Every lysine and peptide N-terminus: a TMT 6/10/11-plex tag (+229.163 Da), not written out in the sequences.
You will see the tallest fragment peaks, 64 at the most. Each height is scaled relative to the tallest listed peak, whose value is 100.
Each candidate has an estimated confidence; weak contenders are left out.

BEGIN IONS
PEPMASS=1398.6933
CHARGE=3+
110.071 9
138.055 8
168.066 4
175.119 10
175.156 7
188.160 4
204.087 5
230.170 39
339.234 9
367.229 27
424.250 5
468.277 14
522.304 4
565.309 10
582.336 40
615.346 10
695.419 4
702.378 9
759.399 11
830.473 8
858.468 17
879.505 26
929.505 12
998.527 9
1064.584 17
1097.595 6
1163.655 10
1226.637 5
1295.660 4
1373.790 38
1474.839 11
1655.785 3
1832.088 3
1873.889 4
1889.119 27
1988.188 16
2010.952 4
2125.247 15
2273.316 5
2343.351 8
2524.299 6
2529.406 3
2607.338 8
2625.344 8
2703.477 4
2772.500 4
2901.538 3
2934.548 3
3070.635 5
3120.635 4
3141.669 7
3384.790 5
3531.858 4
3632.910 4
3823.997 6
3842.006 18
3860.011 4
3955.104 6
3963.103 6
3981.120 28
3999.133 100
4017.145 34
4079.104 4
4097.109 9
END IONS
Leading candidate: HTFSGVAS(+79.97)VES(+79.97)SSGEAFHVGKTPIVGQPSIPGGPVR - 0.65 or HTFSGVAS(+79.97)VESS(+79.97)SGEAFHVGKTPIVGQPSIPGGPVR - 0.15 or HTFSGVAS(+79.97)VESSS(+79.97)GEAFHVGKTPIVGQPSIPGGPVR - 0.15
The doubt is over which residue is modified.
Protein: Alpha-2-HS-glycoprotein (AHSG, P12763)
What each peak is (first sequence): {"110.07": "imm(H)", "175.12": "y(1)", "230.17": "tag ion", "339.23": "a(1)", "367.23": "b(1)", "468.28": "b(2)", "565.31": "y(6)-NH3", "582.34": "y(6)", "615.35": "b(3)", "695.42": "y(7)", "702.38": "b(4)", "759.40": "b(5)", "830.47": "a(6)", "858.47": "b(6)", "879.51": "y(9)", "929.51": "b(7)", "998.53": "b(8)-H3PO4", "1064.58": "y(11)", "1097.60": "b(9)-H3PO4", "1163.66": "y(12)", "1226.64": "b(10)-H3PO4", "1373.79": "y(14)", "1474.84": "y(15)", "1832.09": "y(16)", "1889.12": "y(17)", "1988.19": "y(18)", "2125.25": "y(19)", "2343.35": "y(21)", "2529.41": "y(23)", "2703.48": "y(25)", "2772.50": "y(26)-H3PO4", "2901.54": "y(27)-H3PO4"}

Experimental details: Biological source: Homo sapiens. Proteolysis was carried out with trypsin. The experiment used Q Exactive HF-X as its mass spectrometer. Fragment m/z values are singly charged equivalents where a charge could be assigned, and as recorded otherwise.